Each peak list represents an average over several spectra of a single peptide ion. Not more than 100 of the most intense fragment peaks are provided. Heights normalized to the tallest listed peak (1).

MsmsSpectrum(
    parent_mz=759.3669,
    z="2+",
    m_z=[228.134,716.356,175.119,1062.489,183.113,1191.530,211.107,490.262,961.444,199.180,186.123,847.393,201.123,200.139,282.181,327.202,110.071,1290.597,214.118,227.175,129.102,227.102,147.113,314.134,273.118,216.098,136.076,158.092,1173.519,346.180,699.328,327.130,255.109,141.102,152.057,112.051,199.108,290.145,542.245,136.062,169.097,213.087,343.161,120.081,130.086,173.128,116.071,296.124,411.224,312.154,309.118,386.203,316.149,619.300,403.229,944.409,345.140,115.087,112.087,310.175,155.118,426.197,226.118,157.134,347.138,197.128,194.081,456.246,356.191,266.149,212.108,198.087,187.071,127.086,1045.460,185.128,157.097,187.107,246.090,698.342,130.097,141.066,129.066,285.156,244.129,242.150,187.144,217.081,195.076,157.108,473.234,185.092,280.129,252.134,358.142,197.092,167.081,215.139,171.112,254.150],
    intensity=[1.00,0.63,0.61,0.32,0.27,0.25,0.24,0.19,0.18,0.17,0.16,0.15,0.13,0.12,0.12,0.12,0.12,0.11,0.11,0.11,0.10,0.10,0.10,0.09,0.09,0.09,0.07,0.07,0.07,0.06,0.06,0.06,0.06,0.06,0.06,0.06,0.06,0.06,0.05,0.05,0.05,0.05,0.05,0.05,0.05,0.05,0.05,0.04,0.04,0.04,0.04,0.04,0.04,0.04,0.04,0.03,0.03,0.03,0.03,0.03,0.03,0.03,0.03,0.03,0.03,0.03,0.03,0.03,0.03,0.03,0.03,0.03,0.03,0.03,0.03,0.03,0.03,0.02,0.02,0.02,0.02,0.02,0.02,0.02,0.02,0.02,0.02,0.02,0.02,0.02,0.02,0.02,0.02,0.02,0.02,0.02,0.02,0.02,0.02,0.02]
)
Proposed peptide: LNVETNMPESLDR
Probability: 0.99
Modified residues: none | Backbone bonds with an ion: 11 of 12 | Stretches of unproven order: L1-N2
Assigned peaks: 228.134 = b2, 716.356 = y6, 175.119 = y1, 1062.489 = y9, 183.113 = internal SL-H2O, 1191.530 = y10, 211.107 = b2-NH3, 490.262 = y4, 961.444 = y8, 186.123 = internal NV-CO, 847.393 = y7, 201.123 = internal SL, 200.139 = a2, 327.202 = b3, 1290.597 = y11, 214.118 = internal NV, 227.102 = internal PE, 314.134 = internal PES, 273.118 = y2-NH3, 216.098 = internal TN, 158.092 = y1-NH3, 1173.519 = y10-H2O, 699.328 = y6-NH3, 327.130 = internal ETN-H2O, 199.108 = internal PE-CO, 290.145 = y2, 542.245 = internal PESLD, 343.161 = internal NVE, 173.128 = internal SL-CO, 296.124 = internal PES-H2O, 386.203 = y3-NH3, 316.149 = internal SLD, 619.300 = y5, 403.229 = y3, 944.409 = y8-NH3, 345.140 = internal ETN, 112.087 = R-NH3 immonium, 310.175 = b3-NH3, 347.138 = internal TNM, 456.246 = b4, 212.108 = b2-NH3 iso1, 198.087 = internal TN-H2O, 1045.460 = y9-NH3, 246.090 = internal NM, 698.342 = y6-H2O, 217.081 = internal ES, 157.108 = y1-H2O, 473.234 = y4-NH3, 358.142 = internal MPE

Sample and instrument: Source organism: Escherichia coli. Fragmentation = HCD.